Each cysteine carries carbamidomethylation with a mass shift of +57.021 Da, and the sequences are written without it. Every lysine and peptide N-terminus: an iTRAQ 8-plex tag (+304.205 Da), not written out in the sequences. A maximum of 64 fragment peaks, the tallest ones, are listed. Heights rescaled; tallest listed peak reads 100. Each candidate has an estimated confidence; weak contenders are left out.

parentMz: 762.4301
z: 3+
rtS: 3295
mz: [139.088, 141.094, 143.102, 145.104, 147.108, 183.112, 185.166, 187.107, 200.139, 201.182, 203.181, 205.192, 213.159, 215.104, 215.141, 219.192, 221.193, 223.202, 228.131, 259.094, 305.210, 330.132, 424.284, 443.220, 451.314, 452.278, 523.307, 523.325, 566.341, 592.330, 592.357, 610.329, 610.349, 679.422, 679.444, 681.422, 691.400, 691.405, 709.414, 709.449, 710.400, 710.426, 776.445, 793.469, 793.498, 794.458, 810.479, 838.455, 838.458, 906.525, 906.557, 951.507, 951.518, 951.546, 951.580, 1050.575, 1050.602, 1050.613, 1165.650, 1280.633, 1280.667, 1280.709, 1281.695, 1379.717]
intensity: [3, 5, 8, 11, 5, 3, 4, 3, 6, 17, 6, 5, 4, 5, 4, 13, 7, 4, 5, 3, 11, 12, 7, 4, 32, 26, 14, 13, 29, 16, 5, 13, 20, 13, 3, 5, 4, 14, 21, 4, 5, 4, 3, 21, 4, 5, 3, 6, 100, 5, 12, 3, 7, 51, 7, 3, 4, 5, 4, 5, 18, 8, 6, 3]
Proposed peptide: FASVELVDDVINLDK, probability 99%
Molecular formula: C89[13C]14H169N23[15N]2O32 | Monoisotopic mass: 2284.2776 Da | Intensity explained: 66% | Cleavages seen: 14 of 14 | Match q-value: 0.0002 | Measured neutral mass: 2284.268 Da | Residues whose order the peaks leave open: none
Peak assignments:
185.166  internal LV-CO
187.107  internal SV
200.139  internal IN-CO
213.159  internal LV
215.104  internal VD
228.131  internal IN
305.210  whole tag
424.284  a1+
451.314  y1+
452.278  b1+
523.325  b2+
566.341  y2+
592.330  b3-H2O+
610.349  b3+
679.422  y3+
681.422  a4+
691.405  b4-H2O+
709.414  b4+
776.445  y4-NH3+
793.469  y4+
838.458  b5+
906.557  y5+
951.546  b6+
1050.613  b7+
1165.650  b8+
1280.667  b9+
1379.717  b10+

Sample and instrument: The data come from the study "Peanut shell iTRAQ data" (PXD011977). Origin (species): Arachis hypogaea. Recorded for this sample: run type: fraction series; material: shell; extract: high-pH reversed-phase peptide fraction; itraq channels: mixed treatment conditions. Protein digestion was performed with trypsin. Mass spectrometer used: TripleTOF 5600.